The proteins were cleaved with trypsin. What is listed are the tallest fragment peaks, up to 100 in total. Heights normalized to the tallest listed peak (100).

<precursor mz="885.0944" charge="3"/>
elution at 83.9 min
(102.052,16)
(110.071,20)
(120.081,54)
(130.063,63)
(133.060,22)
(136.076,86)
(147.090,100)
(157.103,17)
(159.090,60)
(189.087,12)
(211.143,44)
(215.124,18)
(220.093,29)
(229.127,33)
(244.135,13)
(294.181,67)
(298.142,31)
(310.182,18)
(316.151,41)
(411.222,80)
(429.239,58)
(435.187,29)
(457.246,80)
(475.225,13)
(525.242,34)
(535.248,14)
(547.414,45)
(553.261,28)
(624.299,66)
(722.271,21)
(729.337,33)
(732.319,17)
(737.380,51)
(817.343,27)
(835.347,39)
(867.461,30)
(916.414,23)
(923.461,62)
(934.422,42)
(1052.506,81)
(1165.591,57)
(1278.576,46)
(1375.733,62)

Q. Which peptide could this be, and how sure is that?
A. TTGAEM[Oxidation]DLVSEQPLIEWLAENYK
Chance of being right: 0.99

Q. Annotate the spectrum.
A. immonium Y = 136.076, y8 = 1052.506, y5 = 624.299, y7 = 923.461, y11 = 1375.733, immonium W = 159.090, y9 = 1165.591, y6 = 737.380, b12 = 1278.576, internal-PL = 211.143, b9 = 934.422, internal-VSE = 316.151, b8 = 835.347, internal-VSE-H2O = 298.142, y4 = 553.261, b8-H2O = 817.343, b9-H2O = 916.414, b7 = 722.271, y2 = 310.182, y4-H2O = 535.248, internal-M[Oxidation]DLV = 475.225